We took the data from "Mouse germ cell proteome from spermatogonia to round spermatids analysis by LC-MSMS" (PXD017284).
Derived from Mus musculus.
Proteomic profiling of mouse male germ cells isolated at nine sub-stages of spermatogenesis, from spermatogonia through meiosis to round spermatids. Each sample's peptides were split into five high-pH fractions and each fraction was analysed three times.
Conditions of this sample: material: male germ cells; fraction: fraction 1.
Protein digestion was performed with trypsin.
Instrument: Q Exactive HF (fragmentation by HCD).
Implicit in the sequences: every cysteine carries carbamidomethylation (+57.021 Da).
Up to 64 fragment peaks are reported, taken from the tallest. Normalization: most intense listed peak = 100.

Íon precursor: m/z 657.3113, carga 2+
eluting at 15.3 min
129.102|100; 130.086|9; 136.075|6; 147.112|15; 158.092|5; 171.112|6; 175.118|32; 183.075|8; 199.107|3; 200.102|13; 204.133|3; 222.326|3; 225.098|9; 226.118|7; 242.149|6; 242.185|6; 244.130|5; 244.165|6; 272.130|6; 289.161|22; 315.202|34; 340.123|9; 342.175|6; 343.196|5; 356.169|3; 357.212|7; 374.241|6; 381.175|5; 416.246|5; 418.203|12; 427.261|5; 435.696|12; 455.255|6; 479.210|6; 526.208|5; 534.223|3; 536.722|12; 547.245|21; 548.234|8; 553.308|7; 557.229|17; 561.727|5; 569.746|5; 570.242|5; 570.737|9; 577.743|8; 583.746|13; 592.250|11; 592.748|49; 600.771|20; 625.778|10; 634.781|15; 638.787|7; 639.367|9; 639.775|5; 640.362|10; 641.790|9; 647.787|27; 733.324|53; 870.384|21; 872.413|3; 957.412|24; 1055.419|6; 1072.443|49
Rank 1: LKDSHWEENR [near certain]
Chemical formula: C56H84N18O19 | Calculated mass: 1312.6160 Da | Precursor error: -6.1 ppm | Matched intensity: 38% | Bonds covered: 9 of 9 | Protein's organism: Mus musculus | Observed mass: 1312.608 Da | Stretches of unproven order: none
Annotated peaks: 158.092 y1-NH3 | 175.118 y1 | 242.185 b2 | 289.161 y2 | 340.123 int. DSH | 357.212 b3 | 418.203 y3 | 435.696 y6++ | 479.210 y7++ | 536.722 y8++ | 547.245 y4 | 600.771 y9++ | 733.324 y5 | 870.384 y6 | 957.412 y7 | 1055.419 y8-NH3 | 1072.443 y8